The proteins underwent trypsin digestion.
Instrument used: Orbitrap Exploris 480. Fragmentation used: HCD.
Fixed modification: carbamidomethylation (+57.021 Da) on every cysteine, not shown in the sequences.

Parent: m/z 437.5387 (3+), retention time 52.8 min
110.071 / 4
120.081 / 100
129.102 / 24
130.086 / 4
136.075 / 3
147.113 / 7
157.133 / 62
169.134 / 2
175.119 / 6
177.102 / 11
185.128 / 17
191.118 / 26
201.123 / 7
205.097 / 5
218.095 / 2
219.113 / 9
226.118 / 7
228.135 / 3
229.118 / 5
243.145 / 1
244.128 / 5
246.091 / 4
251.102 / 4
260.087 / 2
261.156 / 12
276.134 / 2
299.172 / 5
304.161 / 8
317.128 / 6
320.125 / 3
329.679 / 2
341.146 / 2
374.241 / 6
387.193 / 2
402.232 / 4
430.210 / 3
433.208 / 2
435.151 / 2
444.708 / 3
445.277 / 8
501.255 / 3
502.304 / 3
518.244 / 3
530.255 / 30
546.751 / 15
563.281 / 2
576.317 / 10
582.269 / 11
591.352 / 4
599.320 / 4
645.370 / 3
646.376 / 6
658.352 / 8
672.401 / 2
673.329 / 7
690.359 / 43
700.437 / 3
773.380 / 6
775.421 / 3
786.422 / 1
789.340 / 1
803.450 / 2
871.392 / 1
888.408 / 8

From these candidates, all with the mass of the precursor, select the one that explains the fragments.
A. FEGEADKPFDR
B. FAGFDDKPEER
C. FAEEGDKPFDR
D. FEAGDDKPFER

Which one? B, FAGFDDKPEER.

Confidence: confident, 99%
Fragment assignments:
- F immonium, 120.081
- y4, 530.255
- a2, 191.118
- y9 2+, 546.751
- GF-CO internal, 177.102
- y10 2+, 582.269
- b2, 219.113
- y7, 888.408
- y2, 304.161
- y5, 658.352
- y1, 175.119
- y6, 773.380
- DK internal, 244.128
- GF internal, 205.097
- GFD internal, 320.125
- y8 2+, 518.244
- y7 2+, 444.708
- b3, 276.134
- y6 2+, 387.193
- GFDD internal, 435.151
- y5 2+, 329.679
- y3, 433.208
Likely also present: ALNMAINK, charge 2, m/z 437.74; its peaks: y1 147.113, b2 185.128, y2 261.156, b3 299.172, y3 374.241, b4 430.210, y4 445.277, y5 576.317, y6 690.359